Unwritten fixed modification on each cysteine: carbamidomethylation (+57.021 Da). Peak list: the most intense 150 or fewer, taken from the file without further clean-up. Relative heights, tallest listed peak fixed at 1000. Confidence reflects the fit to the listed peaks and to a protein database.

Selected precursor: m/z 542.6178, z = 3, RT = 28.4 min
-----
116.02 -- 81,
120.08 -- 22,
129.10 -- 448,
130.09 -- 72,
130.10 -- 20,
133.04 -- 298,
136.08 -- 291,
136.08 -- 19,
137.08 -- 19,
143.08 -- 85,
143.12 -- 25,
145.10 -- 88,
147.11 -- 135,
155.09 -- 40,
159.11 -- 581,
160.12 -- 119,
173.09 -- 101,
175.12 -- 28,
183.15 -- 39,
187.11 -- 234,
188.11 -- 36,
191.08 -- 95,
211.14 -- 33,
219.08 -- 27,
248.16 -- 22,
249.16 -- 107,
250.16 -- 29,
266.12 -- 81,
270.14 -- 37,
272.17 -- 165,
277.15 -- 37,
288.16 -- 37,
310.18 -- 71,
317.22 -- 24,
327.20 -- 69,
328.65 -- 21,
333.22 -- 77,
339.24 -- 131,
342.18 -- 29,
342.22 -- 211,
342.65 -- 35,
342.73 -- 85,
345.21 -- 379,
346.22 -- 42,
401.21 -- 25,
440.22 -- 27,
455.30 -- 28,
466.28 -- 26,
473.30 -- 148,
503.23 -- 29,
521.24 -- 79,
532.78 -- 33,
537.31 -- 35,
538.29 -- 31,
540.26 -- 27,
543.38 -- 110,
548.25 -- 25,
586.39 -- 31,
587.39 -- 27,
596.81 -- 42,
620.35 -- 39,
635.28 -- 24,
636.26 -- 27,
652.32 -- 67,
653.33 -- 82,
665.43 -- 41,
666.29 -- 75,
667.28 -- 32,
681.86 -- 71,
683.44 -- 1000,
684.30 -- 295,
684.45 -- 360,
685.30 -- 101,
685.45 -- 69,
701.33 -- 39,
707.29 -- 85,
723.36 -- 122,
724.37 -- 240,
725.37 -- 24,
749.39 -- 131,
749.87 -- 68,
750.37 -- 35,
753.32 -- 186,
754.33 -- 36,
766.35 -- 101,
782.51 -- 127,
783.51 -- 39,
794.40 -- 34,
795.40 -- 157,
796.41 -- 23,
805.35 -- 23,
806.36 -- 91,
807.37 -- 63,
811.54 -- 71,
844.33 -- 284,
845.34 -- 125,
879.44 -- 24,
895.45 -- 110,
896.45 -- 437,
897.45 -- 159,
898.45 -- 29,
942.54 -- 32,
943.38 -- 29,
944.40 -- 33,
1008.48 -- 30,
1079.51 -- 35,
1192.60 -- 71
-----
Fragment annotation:
- y1, 147.11
- y2, 248.16
- y3, 345.21
- y4, 473.30
- y5, 586.39
- y6, 683.44
- y6++, 342.22
- y7, 782.51
- y8, 942.54
- b5, 521.24
- b6, 684.30
- b6++, 342.65
- b7, 844.33
- y1-H2O, 129.10
- y1-NH3, 130.09
- y3-H2O, 327.20
- y4-H2O, 455.30
- y6-H2O, 665.43
- y6-H2O++, 333.22
- b5-H2O, 503.23
- b6-H2O, 666.29
- b6-NH3, 667.28
- int. PLK, 339.24
- imm(C(cam)), 133.04
- imm(Y), 136.08
- y1-H2O isotope, 130.10
- imm(Y) isotope, 137.08
- y6++ isotope, 342.73
- y3 isotope, 346.22
- y6 isotope, 684.45
- b6 isotope, 685.30
- y6 2nd isotope, 685.45
- y7 isotope, 783.51
- b7 isotope, 845.34
Best candidate: KSMSSYCVPLKPTK (99%)
Mods: only the fixed ones | Monoisotopic mass: 1624.8317 Da | Bonds covered: 9 of 13 | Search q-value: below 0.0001 | Protein match: Calcium-transporting ATPase (100113791, A0A7M7T782) | Observed mass: 1624.832 Da
Likely co-fragmented peptide: HQAVLAEINNHEPR [z=3] - y1 175.12, b2 266.12, y2 272.17, y3 401.21, b6 620.35, y5 652.32, b7 749.39, y6 766.35, y7 879.44, y10 1192.60

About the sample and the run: The sample derives from Nasonia vitripennis. The protease here was trypsin. Instrument used: Q Exactive HF.